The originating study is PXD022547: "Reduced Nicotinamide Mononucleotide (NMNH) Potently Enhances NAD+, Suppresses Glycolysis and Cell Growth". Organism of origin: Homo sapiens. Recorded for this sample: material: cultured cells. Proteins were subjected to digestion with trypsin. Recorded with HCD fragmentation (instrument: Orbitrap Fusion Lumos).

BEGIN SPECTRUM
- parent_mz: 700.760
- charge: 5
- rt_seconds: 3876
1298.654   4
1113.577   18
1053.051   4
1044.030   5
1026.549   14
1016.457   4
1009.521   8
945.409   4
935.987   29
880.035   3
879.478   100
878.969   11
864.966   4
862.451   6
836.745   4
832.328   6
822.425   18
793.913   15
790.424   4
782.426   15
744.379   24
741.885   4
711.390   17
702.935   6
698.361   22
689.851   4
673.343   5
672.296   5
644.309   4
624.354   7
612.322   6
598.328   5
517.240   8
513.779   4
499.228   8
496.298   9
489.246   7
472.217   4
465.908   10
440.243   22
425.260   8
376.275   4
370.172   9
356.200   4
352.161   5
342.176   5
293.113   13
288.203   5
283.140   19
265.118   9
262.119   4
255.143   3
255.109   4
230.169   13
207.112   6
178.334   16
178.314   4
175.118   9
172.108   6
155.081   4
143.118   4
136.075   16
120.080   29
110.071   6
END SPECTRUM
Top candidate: YEIEHC(+57.02)LANK(+229.16)VGLNFSPGQSFPASQAHLR
Estimated confidence: secure, 99%
Not ruled out: none found
Backbone bonds with an ion: 23 of 28
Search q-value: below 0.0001
Species: Bos taurus
Neutral mass: 3498.764 Da
Residues whose order the peaks leave open: Y1-E2, I3-H5, N9-K10, G18-Q19
Ion assignments: 879.48 = y_8, 935.99 = b_14^2, 120.08 = immonium F, 744.38 = b_10^2, 440.24 = y_8^2, 698.36 = y_13^2, 283.14 = internal PGQ, 1113.58 = y_10, 822.43 = b_12^2, 711.39 = y_6, 136.08 = immonium Y, 793.91 = b_11^2, 782.43 = y_7, 1026.55 = y_9, 230.17 = cleaved tag, 293.11 = b_2, 878.97 = b_13^2, 465.91 = y_13^3, 265.12 = a_2, 175.12 = y_1, 496.30 = y_4, 370.17 = internal SPGQ, 425.26 = y_3, 1009.52 = b_15^2, 517.24 = internal PGQSF, 624.35 = y_5, 862.45 = y_8-NH3, 110.07 = immonium H, 832.33 = b_6, 612.32 = y_11-H2O^2, 672.30 = b_5, 1044.03 = b_16-H2O^2, 673.34 = b_15^3, 288.20 = y_2, 513.78 = y_9^2, 741.89 = y_14^2, 1016.46 = b_8, 945.41 = b_7, 689.85 = y_13-NH3^2, 1298.65 = y_12, 1053.05 = b_16^2, 155.08 = internal PG, 356.20 = y_6^2, 262.12 = internal NF